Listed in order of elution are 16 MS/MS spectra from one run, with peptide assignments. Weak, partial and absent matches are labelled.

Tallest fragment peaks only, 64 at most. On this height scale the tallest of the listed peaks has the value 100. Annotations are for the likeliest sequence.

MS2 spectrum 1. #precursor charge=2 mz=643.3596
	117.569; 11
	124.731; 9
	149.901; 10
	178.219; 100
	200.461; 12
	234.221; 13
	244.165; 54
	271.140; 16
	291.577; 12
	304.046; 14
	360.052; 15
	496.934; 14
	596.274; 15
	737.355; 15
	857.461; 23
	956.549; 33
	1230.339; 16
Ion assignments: 244.165 = y2 +PK, 857.461 = y8, 956.549 = y9 +V
Proposed peptides:
* SK(+114.04)VDISQGIPK - high, 90%
PTMs: a diglycine remnant of ubiquitin on K2; Source protein: 60S ribosomal export protein NMD3 (NMD3, Q96D46)

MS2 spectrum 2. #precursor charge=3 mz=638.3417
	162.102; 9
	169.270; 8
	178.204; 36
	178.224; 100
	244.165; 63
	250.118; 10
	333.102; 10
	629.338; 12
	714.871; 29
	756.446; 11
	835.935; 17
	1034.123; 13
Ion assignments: 244.165 = y2 +PK, 714.871 = y13^2, 835.935 = y14^2 +K(+114.04)
Proposed peptides:
* (+42.01)-SLK(+114.04)LQASNVTNKNDPK - low, 55%

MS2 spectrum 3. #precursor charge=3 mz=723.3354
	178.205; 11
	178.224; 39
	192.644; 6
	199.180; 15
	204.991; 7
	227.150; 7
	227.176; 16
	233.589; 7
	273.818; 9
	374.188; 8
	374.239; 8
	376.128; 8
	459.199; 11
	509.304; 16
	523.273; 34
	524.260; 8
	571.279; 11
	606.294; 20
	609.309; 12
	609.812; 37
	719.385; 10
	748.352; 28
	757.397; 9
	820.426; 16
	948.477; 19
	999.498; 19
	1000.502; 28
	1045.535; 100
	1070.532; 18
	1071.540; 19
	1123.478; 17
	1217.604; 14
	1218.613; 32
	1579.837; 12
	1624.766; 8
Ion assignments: 606.294 = y5, 719.385 = y6 +I, 820.426 = y7 +T, 948.477 = y9 +GA, 1045.535 = y10 +P, 523.273 = y10^2, 374.188 = b2 +MK(+114.04), 748.352 = b5 +C(+57.02)TL, 1123.478 = b8 +C(+57.02)SQ, 376.128 = int. C(+57.02)SQ
Proposed peptides:
* MK(+114.04)C(+57.02)TLC(+57.02)SQPGATIGC(+57.02)EIK - high, 90%
PTMs: a diglycine remnant of ubiquitin on K2, carbamidomethylation on C3, carbamidomethylation on C6 and carbamidomethylation on C15; Source protein: PHD finger protein 6 (PHF6, Q8IWS0)

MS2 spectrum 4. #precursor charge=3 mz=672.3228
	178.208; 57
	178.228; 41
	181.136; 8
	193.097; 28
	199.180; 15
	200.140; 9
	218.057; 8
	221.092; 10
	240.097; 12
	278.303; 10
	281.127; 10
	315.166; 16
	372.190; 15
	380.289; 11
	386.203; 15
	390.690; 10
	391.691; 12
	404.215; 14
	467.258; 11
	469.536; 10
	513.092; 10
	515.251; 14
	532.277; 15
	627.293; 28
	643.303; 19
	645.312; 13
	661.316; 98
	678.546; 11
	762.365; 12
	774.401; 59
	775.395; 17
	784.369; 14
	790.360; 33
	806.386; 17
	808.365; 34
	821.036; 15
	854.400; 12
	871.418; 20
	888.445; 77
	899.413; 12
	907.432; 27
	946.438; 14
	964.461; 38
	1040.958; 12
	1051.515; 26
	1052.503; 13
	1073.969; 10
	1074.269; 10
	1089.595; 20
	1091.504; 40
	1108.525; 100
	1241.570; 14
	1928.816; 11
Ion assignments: 404.215 = y3 +EQK, 532.277 = y4 +Q, 661.316 = y5 +E, 774.401 = y6 +I, 888.445 = y7 +N, 1051.515 = y8 +Y, 1108.525 = y9 +G, 372.190 = b2 +EK(+114.04), 645.312 = b4 +LC(+57.02), 808.365 = b5 +Y, 907.432 = b6 +V, 964.461 = b7 +G, 1241.570 = b9 +YN, 806.386 = b12^2 +IEQ, 386.203 = y3-H2O, 515.251 = y4-NH3, 643.303 = y5-H2O, 871.418 = y7-NH3, 1091.504 = y9-NH3, 467.258 = b3-H2O, 627.293 = b4-H2O, 790.360 = b5-H2O, 946.438 = b7-H2O, 193.097 = int. GY-CO, 221.092 = int. GY
Proposed peptides:
* EK(+114.04)LC(+57.02)YVGYNIEQEQK - very high, 99%
PTMs: a diglycine remnant of ubiquitin on K2 and carbamidomethylation on C4; Source protein: Actin-related protein 2 (ACTR2, P61160)

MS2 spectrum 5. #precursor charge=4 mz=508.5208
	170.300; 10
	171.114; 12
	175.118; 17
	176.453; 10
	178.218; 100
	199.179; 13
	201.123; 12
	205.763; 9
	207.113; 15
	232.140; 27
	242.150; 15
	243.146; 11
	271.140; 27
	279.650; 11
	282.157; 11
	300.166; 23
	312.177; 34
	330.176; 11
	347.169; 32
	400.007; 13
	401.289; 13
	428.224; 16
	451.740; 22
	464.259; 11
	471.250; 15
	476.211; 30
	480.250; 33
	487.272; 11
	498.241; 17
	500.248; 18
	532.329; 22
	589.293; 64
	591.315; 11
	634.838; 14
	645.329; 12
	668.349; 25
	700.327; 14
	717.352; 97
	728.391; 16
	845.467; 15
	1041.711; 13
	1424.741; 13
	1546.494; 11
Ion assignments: 175.118 = y1 +R, 312.177 = y2 +H, 498.241 = y4 +AD, 668.349 = y6 +GL, 634.838 = y11^2, 480.250 = y17^4, 242.150 = b2 +LQ
Proposed peptides:
* LQAYTSVSK(+114.04)ASLGLADHR - high, 90%
PTMs: a diglycine remnant of ubiquitin on K9; Source protein: Nck-associated protein 1 (NCKAP1, Q9Y2A7)

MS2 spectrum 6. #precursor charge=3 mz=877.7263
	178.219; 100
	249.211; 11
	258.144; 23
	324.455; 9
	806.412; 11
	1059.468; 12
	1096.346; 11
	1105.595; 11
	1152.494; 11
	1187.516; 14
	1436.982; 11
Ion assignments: 806.412 = y7, 1187.516 = y21^2, 258.144 = b3 +TGV
Proposed peptides:
* TGVAGEDMQDNSGTYGK(+114.04)IWEGSSK - low, 50%
* TGVAGEDMQDNSGTYGKIWEGSSK(+114.04) - very low, 10%

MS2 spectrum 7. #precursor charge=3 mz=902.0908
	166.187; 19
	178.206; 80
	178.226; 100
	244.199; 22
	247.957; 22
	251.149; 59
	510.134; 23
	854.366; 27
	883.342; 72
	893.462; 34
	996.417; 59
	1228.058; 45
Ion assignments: 883.342 = y8, 996.417 = y9 +L, 251.149 = b2 +LH, 854.366 = y14-H2O^2
Proposed peptides:
* LHTIEQAWEQETK(+114.04)LGNESSM(+15.99)DK - low, 60%

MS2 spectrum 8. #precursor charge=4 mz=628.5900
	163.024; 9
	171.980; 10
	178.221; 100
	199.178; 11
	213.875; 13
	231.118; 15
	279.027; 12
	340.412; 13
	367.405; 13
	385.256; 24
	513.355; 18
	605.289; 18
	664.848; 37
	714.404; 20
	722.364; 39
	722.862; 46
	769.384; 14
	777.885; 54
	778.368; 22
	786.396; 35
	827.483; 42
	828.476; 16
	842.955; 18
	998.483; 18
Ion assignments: 385.256 = y3 +PLR, 513.355 = y4 +K, 664.848 = y12^2, 722.364 = y13^2 +D, 786.396 = y14^2 +Q, 714.404 = b6, 827.483 = b7 +L, 777.885 = y14-NH3^2, 722.862 = y13^2 isotope
Proposed peptides:
* AGVK(+114.04)MILIQDGSQNTNVDKPLR - high, 90%
PTMs: a diglycine remnant of ubiquitin on K4; Source protein: Far upstream element-binding protein 2 (KHSRP, Q92945)

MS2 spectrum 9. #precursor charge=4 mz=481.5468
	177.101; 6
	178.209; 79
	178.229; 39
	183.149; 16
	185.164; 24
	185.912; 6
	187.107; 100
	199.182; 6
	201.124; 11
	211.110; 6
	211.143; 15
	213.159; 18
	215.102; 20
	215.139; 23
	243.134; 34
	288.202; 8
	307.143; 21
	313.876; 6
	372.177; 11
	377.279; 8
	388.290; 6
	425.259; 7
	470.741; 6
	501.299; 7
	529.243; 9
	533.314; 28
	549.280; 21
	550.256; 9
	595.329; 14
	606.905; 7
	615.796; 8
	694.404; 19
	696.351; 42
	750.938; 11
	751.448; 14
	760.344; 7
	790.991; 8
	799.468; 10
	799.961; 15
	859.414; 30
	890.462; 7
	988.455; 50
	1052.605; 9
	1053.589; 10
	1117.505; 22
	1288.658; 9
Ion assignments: 288.202 = y2 +LR, 425.259 = y3 +H, 1052.605 = y8, 595.329 = y9^2 +H, 694.404 = y11^2 +VV, 750.938 = y12^2 +L, 799.468 = y13^2 +P, 533.314 = y13^3, 213.159 = b2 +LV, 185.164 = a2
Proposed peptides:
* LVIPLVVHSAQK(+114.04)VHLR - very high, 99%
PTMs: a diglycine remnant of ubiquitin on K12; Source protein: Telomere-associated protein RIF1 (RIF1, Q5UIP0)

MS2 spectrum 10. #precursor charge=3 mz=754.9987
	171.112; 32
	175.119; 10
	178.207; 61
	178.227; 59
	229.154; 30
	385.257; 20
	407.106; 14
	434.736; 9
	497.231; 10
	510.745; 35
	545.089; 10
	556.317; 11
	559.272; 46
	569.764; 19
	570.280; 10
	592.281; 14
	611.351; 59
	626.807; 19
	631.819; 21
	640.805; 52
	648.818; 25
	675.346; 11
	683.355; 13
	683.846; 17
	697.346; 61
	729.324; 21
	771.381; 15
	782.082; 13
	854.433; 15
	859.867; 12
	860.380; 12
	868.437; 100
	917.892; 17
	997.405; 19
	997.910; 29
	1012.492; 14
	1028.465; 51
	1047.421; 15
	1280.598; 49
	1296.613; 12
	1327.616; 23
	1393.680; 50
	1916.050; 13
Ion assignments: 175.119 = y1 +R, 385.257 = y3 +PL, 611.351 = y5 +PE, 771.381 = y6 +C(+57.02), 868.437 = y7 +P, 1028.465 = y8 +C(+57.02), 1327.616 = y10 +GK(+114.04), 997.405 = y15^2, 171.112 = b2 +VA, 407.106 = int. C(+57.02)DM, 997.910 = y15^2 isotope
Proposed peptides:
* VAVC(+57.02)DMMEGK(+114.04)C(+57.02)PC(+57.02)PEPLR - very high, 99%
PTMs: carbamidomethylation on C4, a diglycine remnant of ubiquitin on K10, carbamidomethylation on C11 and carbamidomethylation on C13; Source protein: Ubiquitin-conjugating enzyme E2 Z (UBE2Z, Q9H832)

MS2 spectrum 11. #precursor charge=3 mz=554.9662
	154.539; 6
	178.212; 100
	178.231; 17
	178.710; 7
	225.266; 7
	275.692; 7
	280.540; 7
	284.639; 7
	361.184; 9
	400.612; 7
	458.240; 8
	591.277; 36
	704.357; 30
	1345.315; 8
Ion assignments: 361.184 = y3 +GER, 591.277 = y5 +TE, 704.357 = y6 +L, 458.240 = b4-H2O
Proposed peptides:
* QSFLK(+114.04)QILTEGER - high, 90%
PTMs: a diglycine remnant of ubiquitin on K5; Source protein: Man(5)GlcNAc(2)-PP-dolichol translocation protein RFT1 (RFT1, Q96AA3)

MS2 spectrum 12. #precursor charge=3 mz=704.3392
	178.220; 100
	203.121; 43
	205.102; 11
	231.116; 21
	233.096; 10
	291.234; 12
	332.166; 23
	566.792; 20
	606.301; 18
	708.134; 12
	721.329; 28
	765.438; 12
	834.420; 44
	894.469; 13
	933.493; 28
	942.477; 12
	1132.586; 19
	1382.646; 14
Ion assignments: 606.301 = y4, 721.329 = y5 +D, 834.420 = y6 +I, 933.493 = y7 +V, 231.116 = b2 +MV, 332.166 = b3 +T, 203.121 = a2, 205.102 = int. TM-CO, 233.096 = int. TM
Proposed peptides:
* MVTMVEIDQMVIDGC(+57.02)K(+114.04)K - high, 85%
PTMs: carbamidomethylation on C15 and a diglycine remnant of ubiquitin on K16; Source protein: Spermine synthase (SMS, P52788)

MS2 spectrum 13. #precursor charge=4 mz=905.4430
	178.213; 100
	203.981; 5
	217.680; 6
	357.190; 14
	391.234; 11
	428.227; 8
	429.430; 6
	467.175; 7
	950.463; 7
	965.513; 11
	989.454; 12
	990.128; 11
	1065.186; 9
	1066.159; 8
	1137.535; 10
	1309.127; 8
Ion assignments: 391.234 = y3 +PFK, 965.513 = y8, 1137.535 = y19^2, 1309.127 = y22^2 +NTQ, 357.190 = b2 +NK(+114.04), 428.227 = b3 +A
Proposed peptides:
* NK(+114.04)ALLFSNNTQELHPDPFQTEDPFKSDPFK - low, 60%

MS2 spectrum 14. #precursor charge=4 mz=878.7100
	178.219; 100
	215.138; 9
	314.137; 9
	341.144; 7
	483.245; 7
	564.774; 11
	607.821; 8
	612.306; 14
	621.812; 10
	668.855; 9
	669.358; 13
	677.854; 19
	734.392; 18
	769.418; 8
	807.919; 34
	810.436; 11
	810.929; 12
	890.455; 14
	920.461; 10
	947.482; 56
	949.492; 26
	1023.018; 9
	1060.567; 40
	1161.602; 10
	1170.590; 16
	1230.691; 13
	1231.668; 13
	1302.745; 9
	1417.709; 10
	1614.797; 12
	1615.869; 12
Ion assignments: 890.455 = y7, 947.482 = y8 +G, 1060.567 = y9 +L, 1230.691 = y11 +GI, 807.919 = y15^2, 1023.018 = y19^2, 483.245 = b8^2, 564.774 = b9^2 +Y, 677.854 = b11^2 +IL, 734.392 = b12^2 +L, 949.492 = b16^2, 920.461 = y17-NH3^2, 612.306 = b10-H2O^2, 668.855 = b11-H2O^2, 215.138 = a2, 314.137 = int. PTD, 669.358 = b11-H2O^2 isotope
Proposed peptides:
* EIDKNDHLYILLSTLEPTDAGILGTTK(+114.04)DSPK - moderate, 80%
* EIDKNDHLYILLSTLEPTDAGILGTTKDSPK(+114.04) - very low, 5%
Source protein: Melanoma-associated antigen D2 (MAGED2, Q9UNF1)

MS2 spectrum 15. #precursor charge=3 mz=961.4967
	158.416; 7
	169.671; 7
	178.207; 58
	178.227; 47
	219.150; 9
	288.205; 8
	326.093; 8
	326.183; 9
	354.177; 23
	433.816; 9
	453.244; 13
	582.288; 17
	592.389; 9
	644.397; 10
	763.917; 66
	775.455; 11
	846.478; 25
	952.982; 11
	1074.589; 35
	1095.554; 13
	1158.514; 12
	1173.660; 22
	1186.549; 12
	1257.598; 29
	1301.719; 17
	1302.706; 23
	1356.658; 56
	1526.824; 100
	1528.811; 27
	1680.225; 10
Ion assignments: 644.397 = y6, 846.478 = y8 +AM, 1074.589 = y10 +EV, 1173.660 = y11 +V, 1301.719 = y13 +GA, 1526.824 = y16 +PGA, 763.917 = y16^2, 1158.514 = b10, 1257.598 = b11 +V, 1356.658 = b12 +V, 354.177 = int. PGAGA, 453.244 = int. PGAGAV
Proposed peptides:
* AVK(+114.04)NAIDDGC(+57.02)VVPGAGAVEVAMAEALIK - high, 90%
PTMs: a diglycine remnant of ubiquitin on K3 and carbamidomethylation on C10; Source protein: T-complex protein 1 subunit zeta (CCT6A, P40227)

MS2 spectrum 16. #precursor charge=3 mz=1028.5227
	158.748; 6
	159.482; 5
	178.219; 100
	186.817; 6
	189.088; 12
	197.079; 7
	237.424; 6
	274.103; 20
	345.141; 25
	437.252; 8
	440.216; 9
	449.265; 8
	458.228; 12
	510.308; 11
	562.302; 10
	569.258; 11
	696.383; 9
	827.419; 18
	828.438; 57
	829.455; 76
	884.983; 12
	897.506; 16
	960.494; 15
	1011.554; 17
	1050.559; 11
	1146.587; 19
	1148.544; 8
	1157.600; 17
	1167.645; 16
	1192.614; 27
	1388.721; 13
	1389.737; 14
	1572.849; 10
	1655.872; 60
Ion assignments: 562.302 = y4, 829.455 = y7 +PGI, 960.494 = y8 +M, 1146.587 = y9 +W, 1388.721 = y10 +K(+114.04), 1655.872 = y13 +PGL, 828.438 = y13^2, 884.983 = y14^2 +L, 1192.614 = y20^2, 274.103 = b3 +SEG, 345.141 = b4 +A, 458.228 = b5 +L, 440.216 = b5-H2O, 569.258 = b6-H2O, 189.088 = a2, 510.308 = int. PGLK(+114.04), 696.383 = int. PGLK(+114.04)W, 827.419 = int. PGLK(+114.04)WM
Proposed peptides:
* SEGALELADVSNELPGLK(+114.04)WMPGITQWK - high, 90%
PTMs: a diglycine remnant of ubiquitin on K18; Source protein: RNA cytosine C(5)-methyltransferase NSUN2 (NSUN2, Q08J23)

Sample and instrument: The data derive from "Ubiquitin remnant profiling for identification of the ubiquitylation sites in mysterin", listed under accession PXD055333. The sample material stems from Homo sapiens. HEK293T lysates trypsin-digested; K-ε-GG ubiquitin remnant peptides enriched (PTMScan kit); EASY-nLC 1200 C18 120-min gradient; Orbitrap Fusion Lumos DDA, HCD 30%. Conditions of this sample: strain: HEK293T; material: cells; extract: K-ε-GG ubiquitin remnant peptide enrichment. The peptides result from digestion with trypsin. Measured on Orbitrap Fusion Lumos (HCD).